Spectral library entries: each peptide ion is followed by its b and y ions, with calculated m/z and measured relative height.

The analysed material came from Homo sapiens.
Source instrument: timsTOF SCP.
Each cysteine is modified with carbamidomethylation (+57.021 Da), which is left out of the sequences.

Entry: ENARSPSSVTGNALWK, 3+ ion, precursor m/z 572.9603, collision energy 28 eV
315.130 35 b3
333.192 48 y2
395.216 56 y7++
415.194 16 b8++
446.276 50 y3
464.728 57 b9++
471.231 32 b4
515.252 66 b10++
517.313 17 y4
543.762 69 b11++
558.263 35 b5
600.784 56 b12++
631.356 45 y5
636.302 63 b13++
655.316 35 b6
688.378 97 y6
742.348 57 b7
789.425 59 y7
794.416 69 y15++
829.380 100 b8
888.494 62 y8
928.448 33 b9
975.526 33 y9
1086.517 30 b11

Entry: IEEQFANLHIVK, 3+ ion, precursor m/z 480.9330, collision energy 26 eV
359.265 100 y3
362.229 88 y6++
496.324 40 y4
500.235 74 b4
723.451 75 y6
794.488 66 y7
941.557 66 y8

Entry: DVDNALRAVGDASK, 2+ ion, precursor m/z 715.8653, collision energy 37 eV
305.182 54 y3
330.130 76 b3
444.173 59 b4
477.230 46 y5
647.336 65 y7
803.437 27 y8
1197.586 100 b12
1284.618 41 b13

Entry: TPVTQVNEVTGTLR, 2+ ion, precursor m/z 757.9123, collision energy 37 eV
298.176 55 b3
399.224 54 b4
446.272 44 y4
527.282 44 b5
547.320 100 y5
626.351 55 b6
646.388 32 y6
740.394 54 b7
775.431 45 y7
869.436 39 b8
889.474 55 y8
968.505 24 b9
988.542 37 y9
1116.601 38 y10
1217.648 20 y11

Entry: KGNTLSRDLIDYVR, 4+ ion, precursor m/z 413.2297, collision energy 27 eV
300.167 60 b3
379.219 53 b7++
401.214 44 b4
437.251 51 y3
552.278 100 y4

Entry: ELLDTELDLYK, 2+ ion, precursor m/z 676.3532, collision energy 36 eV
243.134 100 b2
310.176 98 y2
423.260 69 y3
471.245 52 b4
538.287 75 y4
572.293 71 b5
651.371 71 y5
780.414 75 y6
881.461 52 y7
929.446 48 b8
996.488 55 y8
1109.573 65 y9
1222.656 52 y10

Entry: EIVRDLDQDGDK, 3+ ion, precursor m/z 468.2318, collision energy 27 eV
319.161 100 y3
421.224 51 b7++
434.188 55 y4
531.247 94 y9++
580.781 99 y10++
637.323 60 y11++
677.274 60 y6
726.414 65 b6
790.358 55 y7

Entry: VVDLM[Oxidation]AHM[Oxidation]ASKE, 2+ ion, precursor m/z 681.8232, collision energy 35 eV
276.155 64 y2
314.171 100 b3
363.187 60 y3
427.255 48 b4
434.225 65 y4
574.291 31 b5
581.260 84 y5
645.328 40 b6
718.319 12 y6
782.387 55 b7
789.356 28 y7
929.422 44 b8
936.391 23 y8
1000.459 12 b9
1087.491 27 b10
1164.502 6 y10

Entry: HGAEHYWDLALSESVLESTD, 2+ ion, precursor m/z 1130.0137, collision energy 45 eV
451.167 51 y4
532.226 66 b5
750.352 100 y7
1180.517 44 b10
1293.601 65 b11